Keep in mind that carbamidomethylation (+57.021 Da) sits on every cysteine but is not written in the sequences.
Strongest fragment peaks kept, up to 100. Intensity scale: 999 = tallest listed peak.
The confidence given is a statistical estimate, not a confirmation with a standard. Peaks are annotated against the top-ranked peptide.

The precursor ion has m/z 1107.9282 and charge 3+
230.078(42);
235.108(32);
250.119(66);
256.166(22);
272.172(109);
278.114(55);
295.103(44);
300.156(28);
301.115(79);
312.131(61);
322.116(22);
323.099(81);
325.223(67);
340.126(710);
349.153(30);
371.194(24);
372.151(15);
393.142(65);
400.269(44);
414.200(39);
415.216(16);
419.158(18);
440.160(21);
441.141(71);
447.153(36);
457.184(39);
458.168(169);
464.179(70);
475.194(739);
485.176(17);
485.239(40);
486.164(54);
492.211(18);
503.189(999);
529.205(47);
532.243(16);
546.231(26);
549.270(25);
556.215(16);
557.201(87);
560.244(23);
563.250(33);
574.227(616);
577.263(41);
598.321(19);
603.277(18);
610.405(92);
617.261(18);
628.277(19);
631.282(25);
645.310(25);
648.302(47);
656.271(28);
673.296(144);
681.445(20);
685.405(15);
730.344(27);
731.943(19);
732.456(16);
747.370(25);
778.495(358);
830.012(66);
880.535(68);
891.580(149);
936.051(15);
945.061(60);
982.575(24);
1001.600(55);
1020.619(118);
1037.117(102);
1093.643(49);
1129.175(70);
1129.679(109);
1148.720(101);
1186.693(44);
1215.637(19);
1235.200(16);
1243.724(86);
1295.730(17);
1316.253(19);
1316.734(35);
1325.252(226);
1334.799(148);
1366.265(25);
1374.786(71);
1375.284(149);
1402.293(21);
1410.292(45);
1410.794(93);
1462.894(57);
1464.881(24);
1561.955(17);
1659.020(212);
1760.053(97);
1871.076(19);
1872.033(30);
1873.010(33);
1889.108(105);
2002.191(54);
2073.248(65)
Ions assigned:
b4	503.19
a4	475.19
b3	340.13
b5	574.23
y7	778.50
y23++	1325.25
y14	1659.02
y24++ M+1	1375.28
y8	891.58
y11	1334.80
b6	673.30
y9	1020.62
y2	272.17
y20++ M+1	1129.68
y16	1889.11
y18++	1037.12
y10	1148.72
y15	1760.05
y25++ M+1	1410.79
y5	610.41
b5-NH3	557.20
y22++	1243.72
b3-NH3	323.10
internal-NDA	301.12
y24++	1374.79
internal-YNDA	464.18
y20++	1129.18
y15++	880.54
internal-PVK	325.22
y14++	830.01
internal-NY-CO	250.12
internal-YND	393.14
a3	312.13
y16++	945.06
y12	1462.89
y17++	1001.60
internal-NY	278.11
b4-NH3	486.16
y17	2002.19
y25++	1410.29
y3	400.27
y21++	1186.69
internal-ND	230.08
internal-NDAI	414.20
y23-NH3++	1316.73
internal-YA	235.11
internal-NYA	349.15
b6-NH3	656.27
internal-DAI	300.16
a5	546.23
y24-NH3++	1366.27
internal-DAIA	371.19
b3-H2O	322.12
internal-AIA	256.17
y6	681.45
internal-VYND	492.21
b4-H2O	485.18
y13	1561.96
y22-NH3++	1235.20
b5-H2O	556.22
y16-H2O++	936.05
Peptide call: (-17.03)-QNNYAVYNDAIAIETPVKWKELPAPIKPR (prob. 0.99)
Modifications: cyclisation to pyroglutamate on the N-terminus
Chemical formula: C154H237N39O43
Matched intensity: 85%
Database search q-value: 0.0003
Species: Nitrospira moscoviensis
Residues the ladder does not order: Q1-N3, A10-I11, P25-I26, P28-R29

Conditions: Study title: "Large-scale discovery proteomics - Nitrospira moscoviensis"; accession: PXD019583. Sampled organism(s): Nitrospira moscoviensis. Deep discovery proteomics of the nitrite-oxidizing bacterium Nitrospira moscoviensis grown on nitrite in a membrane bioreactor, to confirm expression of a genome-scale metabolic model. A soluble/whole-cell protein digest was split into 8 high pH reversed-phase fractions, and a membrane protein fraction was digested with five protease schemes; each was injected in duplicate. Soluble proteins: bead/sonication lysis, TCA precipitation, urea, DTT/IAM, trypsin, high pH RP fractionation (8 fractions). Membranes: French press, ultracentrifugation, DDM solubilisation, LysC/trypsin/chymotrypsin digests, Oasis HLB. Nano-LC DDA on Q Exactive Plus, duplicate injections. Experimental condition: strain: M-1; genome: NZ_CP011801.1; material: cells; medium: NOB mineral salts medium with nitrite; setting: membrane bioreactor, steady state; extract: membrane protein fraction (DDM solubilised). Peptides were generated by digestion with trypsin.